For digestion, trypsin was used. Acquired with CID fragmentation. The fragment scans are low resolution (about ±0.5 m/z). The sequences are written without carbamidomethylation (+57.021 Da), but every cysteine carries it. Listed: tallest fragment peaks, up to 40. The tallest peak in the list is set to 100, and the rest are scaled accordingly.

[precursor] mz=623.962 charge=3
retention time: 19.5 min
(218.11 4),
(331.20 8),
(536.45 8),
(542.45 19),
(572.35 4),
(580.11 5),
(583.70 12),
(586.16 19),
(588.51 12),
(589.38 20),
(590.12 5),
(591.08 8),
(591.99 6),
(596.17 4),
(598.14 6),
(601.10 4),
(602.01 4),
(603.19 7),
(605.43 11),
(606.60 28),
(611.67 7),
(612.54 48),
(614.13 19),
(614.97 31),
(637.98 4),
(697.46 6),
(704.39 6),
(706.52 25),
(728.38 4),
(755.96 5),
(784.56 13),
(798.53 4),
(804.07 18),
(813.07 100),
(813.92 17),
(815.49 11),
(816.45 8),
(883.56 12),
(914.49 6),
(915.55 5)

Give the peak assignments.
603.19 (y5); 704.39 (y6); 572.35 (y10^2+); 637.98 (y11^2+); 706.52 (y12^2+); 755.96 (y13^2+); 784.56 (y14^2+); 813.07 (y15^2+); 542.45 (y15^3+); 596.17 (b6); 583.70 (b11^2+); 798.53 (b15^2+); 697.46 (y12-H2O^2+); 804.07 (y15-H2O^2+); 218.11 (a2)

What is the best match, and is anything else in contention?
NMGGVHMSSQHTVQTQK (confidence 99%)

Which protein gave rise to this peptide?
ODAD1 central coiled coil region domain-containing protein (A0A8W8KED1), residues 154 to 170 (other genes whose proteins hold it: 4).